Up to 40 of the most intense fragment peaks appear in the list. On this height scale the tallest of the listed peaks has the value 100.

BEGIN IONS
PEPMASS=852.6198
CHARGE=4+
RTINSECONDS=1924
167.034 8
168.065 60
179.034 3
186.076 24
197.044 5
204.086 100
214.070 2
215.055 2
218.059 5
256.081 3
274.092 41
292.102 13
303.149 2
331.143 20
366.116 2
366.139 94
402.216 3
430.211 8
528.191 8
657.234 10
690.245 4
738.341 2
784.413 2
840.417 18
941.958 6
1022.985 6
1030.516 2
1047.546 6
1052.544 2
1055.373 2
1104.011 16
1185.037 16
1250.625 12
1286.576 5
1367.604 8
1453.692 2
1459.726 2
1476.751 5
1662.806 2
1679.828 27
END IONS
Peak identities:
738.341: y6
1047.546: y9 +PVL
218.059: b2 +C[+57.0215]G
331.143: b3 +L
430.211: b4 +V
1030.516: y9-NH3
303.149: a3
402.216: a4
168.065: HexNAc-2H2O
186.076: HexNAc-H2O
204.086: HexNAc
366.139: HexHexNAc
528.191: Hex2HexNAc
840.417: Y1^2
941.958: Y2^2
1022.985: Y3^2
1104.011: Y4^2
1185.037: Y5^2
1476.751: Y0
1679.828: Y1
Best hit: C[+57.0215]GLVPVLAENYNK, glycosylated (about 1931 Da of glycan, composition uncertain) - 0.90
Neutral mass: 3406.450 Da

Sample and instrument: Sample conditions: material: plasma. Protein cleavage by trypsin. Fragmented using HCD.